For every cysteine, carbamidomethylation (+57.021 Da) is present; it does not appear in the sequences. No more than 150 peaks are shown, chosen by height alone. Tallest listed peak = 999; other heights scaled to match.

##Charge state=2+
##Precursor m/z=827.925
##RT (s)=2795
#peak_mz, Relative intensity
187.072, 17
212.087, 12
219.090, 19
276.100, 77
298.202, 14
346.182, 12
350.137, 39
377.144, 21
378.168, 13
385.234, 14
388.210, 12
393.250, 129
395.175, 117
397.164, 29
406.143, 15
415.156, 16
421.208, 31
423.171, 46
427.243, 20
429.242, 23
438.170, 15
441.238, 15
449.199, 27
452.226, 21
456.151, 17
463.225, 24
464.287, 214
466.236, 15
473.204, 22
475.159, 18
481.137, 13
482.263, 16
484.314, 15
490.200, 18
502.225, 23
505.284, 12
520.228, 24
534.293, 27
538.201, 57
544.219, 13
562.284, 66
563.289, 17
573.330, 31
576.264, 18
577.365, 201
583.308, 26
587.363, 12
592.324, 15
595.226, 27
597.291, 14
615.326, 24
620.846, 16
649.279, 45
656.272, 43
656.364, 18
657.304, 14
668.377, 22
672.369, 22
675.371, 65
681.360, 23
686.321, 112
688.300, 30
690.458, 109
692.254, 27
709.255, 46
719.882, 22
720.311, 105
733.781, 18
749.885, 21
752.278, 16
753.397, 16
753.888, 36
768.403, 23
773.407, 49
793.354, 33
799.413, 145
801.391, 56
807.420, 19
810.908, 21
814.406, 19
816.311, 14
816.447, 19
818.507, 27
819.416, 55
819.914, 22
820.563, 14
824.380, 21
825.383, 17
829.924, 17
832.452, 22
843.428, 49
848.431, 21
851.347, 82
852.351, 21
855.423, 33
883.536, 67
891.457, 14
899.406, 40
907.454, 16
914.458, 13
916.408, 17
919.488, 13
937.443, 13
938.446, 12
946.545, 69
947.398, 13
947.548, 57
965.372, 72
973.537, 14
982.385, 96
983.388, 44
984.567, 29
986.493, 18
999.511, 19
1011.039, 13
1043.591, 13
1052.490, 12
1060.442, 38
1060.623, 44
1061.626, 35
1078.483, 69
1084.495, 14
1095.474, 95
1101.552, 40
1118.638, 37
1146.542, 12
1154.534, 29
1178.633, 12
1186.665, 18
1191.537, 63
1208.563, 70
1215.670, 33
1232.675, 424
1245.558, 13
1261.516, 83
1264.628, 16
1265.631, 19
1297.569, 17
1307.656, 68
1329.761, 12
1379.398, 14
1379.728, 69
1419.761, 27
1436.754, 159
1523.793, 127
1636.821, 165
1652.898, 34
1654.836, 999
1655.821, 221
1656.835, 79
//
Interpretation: MSGFN(deam)GNQQILAFVK, probability 98%
Theoretical neutral mass: 1653.8185 Da
Share of listed intensity explained: 47%
Cleavages seen: 12 of 14
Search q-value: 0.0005
Observed mass: 1653.835 Da
Order not fixed by the main ion series: F13-K15
Labelled peaks: 276.100 (b3); 377.144 (int. GFN(deam)G); 393.250 (y3); 395.175 (a4); 415.156 (int. N(deam)GNQ); 423.171 (b4); 464.287 (y4); 538.201 (b5); 577.365 (y5); 595.226 (b6); 690.458 (y6); 709.255 (b7); 753.397 (y14-H2O^2); 753.888 (y14-NH3^2); 818.507 (y7); 819.416 (prec-NH3^2); 819.914 (prec-NH3^2+i); 965.372 (b9); 1043.591 (y9-NH3); 1060.442 (b10-H2O); 1060.623 (y9); 1061.626 (y9+i); 1078.483 (b10); 1191.537 (b11); 1232.675 (y11); 1245.558 (b12-NH3); 1379.728 (y12); 1436.754 (y13); 1523.793 (y14); 1654.836 (prec)

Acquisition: The specimen is from Flavobacterium johnsoniae. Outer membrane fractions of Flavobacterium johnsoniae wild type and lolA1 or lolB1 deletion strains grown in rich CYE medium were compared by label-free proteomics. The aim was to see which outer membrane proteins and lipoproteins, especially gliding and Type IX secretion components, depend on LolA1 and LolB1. Peptides were generated by digestion with trypsin. The instrument in this experiment was timsTOF Pro.